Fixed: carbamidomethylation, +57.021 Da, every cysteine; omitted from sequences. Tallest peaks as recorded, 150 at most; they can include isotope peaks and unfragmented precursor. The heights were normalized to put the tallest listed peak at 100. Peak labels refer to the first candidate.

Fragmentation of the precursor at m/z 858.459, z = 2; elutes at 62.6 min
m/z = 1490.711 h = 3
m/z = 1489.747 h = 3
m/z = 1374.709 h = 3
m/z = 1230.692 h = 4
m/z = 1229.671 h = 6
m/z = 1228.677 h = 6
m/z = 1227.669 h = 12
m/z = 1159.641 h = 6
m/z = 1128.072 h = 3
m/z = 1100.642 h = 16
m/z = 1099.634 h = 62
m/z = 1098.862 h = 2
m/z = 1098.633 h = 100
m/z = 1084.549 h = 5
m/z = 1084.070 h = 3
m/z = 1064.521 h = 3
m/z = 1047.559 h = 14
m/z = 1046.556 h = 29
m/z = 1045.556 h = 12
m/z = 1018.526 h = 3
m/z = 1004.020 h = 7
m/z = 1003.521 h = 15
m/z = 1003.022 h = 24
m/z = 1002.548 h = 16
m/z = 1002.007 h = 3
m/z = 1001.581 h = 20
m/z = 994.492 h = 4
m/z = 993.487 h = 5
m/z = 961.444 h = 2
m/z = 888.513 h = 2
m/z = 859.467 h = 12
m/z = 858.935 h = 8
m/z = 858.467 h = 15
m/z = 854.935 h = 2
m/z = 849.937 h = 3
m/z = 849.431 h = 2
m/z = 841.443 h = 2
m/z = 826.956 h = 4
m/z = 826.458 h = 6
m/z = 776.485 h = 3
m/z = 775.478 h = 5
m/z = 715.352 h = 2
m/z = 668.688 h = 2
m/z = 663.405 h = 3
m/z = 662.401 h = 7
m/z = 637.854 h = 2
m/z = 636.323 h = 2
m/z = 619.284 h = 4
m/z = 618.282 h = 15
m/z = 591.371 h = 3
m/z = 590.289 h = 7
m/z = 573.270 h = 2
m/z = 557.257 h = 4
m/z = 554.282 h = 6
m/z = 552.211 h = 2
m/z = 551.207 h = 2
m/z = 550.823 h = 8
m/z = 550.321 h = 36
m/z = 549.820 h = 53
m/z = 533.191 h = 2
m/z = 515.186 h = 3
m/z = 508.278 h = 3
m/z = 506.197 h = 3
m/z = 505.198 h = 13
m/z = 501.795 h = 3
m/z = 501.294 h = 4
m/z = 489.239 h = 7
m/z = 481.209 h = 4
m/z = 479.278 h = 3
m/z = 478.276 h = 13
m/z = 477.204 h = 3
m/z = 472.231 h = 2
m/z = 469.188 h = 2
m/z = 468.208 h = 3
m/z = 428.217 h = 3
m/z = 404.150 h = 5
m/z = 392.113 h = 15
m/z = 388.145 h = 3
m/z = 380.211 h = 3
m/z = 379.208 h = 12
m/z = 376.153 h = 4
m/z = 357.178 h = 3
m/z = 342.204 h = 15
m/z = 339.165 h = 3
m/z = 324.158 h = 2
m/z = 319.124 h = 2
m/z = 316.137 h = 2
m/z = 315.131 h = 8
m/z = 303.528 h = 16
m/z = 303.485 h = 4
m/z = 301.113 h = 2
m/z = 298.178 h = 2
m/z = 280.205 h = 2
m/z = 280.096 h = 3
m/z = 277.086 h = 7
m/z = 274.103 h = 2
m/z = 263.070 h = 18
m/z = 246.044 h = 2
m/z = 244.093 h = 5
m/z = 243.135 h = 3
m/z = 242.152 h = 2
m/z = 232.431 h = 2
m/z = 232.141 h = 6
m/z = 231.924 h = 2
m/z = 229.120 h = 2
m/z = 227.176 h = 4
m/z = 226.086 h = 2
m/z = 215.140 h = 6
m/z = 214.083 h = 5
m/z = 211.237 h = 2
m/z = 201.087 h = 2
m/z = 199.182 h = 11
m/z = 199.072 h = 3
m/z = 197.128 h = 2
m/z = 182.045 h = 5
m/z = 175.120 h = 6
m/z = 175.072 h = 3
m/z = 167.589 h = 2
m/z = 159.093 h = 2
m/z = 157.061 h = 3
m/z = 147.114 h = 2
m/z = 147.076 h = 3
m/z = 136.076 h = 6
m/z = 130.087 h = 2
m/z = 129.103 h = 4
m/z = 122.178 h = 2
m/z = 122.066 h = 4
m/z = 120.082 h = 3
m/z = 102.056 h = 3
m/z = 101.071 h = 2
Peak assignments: 175.120 [y1], 232.141 [y2], 379.208 [y3], 478.276 [y4], 591.371 [y5], 662.401 [y6], 775.478 [y7], 1001.581 [y9], 501.294 [y9(2+)], 1098.633 [y10], 549.820 [y10(2+)], 1227.669 [y11], 1374.709 [y12], 1489.747 [y13], 227.176 [b2], 342.204 [b3], 489.239 [b4], 618.282 [b5], 554.282 [b5-CH4SO], 199.182 [a2], 590.289 [a5], 826.458 [p-CH4SO(2+)], 849.937 [p-NH3(2+)], 215.140 [internal-EL-CO], 229.120 [internal-LD], 243.135 [internal-EL], 263.070 [internal-DM[Oxidation]], 277.086 [internal-M[Oxidation]E], 324.158 [internal-EPP], 376.153 [internal-LDM[Oxidation]], 392.113 [internal-DM[Oxidation]E], 505.198 [internal-LDM[Oxidation]E], 508.278 [internal-PPELA], 102.056 [immonium E], 120.082 [immonium F], 380.211 [y3 iso1], 479.278 [y4 iso1], 501.795 [y9(2+) iso1], 506.197 [internal-LDM[Oxidation]E iso1], 550.321 [y10(2+) iso1], 550.823 [y10(2+) iso2], 619.284 [b5 iso1], 663.405 [y6 iso1], 776.485 [y7 iso1], 826.956 [p-CH4SO(2+) iso1], 1099.634 [y10 iso1], 1100.642 [y10 iso2], 1228.677 [y11 iso1], 1229.671 [y11 iso2]
ID: LLDM[Oxidation]EPPELAIVFGR
ID confidence: secure
Modified residues: oxidation on M4 | Chemical formula: C78H126N18O23S | Share of listed intensity explained: 60% | Protein: DEAD/DEAH box helicase (KB449_08100, A0ABT6TF54) | Location: 235-249 | Residues whose order the peaks leave open: P7-E8

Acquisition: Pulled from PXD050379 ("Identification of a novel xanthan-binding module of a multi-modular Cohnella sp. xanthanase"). The analysed material came from Cohnella sp. Recorded for this sample: strain: 56 VKM B-36720; genome: JAZDQE000000000; material: culture supernatant (secretome); extract: in-gel tryptic digest. The protease used was trypsin. MS instrument: Q Exactive HF | fragmentation: HCD.